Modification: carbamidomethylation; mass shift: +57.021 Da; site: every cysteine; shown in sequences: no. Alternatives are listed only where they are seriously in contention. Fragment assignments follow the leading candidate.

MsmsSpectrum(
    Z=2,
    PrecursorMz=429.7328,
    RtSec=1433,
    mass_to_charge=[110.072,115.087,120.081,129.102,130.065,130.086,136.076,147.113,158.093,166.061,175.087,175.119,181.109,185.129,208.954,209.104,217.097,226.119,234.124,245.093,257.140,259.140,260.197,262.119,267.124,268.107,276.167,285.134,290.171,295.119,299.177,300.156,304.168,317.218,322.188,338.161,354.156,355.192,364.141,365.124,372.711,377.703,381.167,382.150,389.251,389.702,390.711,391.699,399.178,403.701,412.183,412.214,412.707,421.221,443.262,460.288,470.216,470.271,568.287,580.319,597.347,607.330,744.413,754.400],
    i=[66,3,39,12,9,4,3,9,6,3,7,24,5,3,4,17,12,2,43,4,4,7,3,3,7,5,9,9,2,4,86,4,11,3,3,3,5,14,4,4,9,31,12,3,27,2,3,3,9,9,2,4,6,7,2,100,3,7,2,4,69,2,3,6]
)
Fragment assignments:
  175.119 y1
  276.167 y2
  389.251 y3
  460.288 y4
  597.347 y5
  299.177 y5²⁺
  744.413 y6
  372.711 y6²⁺
  262.119 b2
  399.178 b3
  470.216 b4
  158.093 y1-NH3
  259.140 y2-NH3
  443.262 y4-NH3
  580.319 y5-NH3
  290.171 y5-H2O²⁺
  245.093 b2-NH3
  381.167 b3-H2O
  382.150 b3-NH3
  234.124 a2
  421.221 prec-NH3²⁺
  181.109 HA-CO internal
  185.129 AL internal
  209.104 HA internal
  257.140 FH-CO internal
  285.134 FH internal
  322.188 HAL internal
  110.072 immonium H
  120.081 immonium F
Match: NFHALTR [very strong]
Modifications: none | Elemental formula: C38H59N13O10 | Mass error: +0.3 ppm | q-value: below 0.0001 | Observed mass: 857.451 Da

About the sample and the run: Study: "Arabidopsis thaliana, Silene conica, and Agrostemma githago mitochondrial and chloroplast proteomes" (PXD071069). The study asks how loss of mitochondrial tRNA and ribosomal protein genes has reshaped the mitochondrial translation machinery, by comparing proteomes of purified mitochondria, purified chloroplasts and total leaf tissue across flowering plants with different mitochondrial gene content. Two biological replicates were taken per species and sample type. This subset holds the Arabidopsis thaliana purified chloroplast replicates. Sample details: organism: Arabidopsis thaliana; strain: Col-0; material: purified chloroplasts from rosette leaves; time: about 9 weeks after sowing; medium: potting mix, short day (10 h light); extract: PreOmics iST lysis, S-trap tryptic digest. Proteins were proteolysed with trypsin. Which instrument and fragmentation? Q Exactive HF and HCD.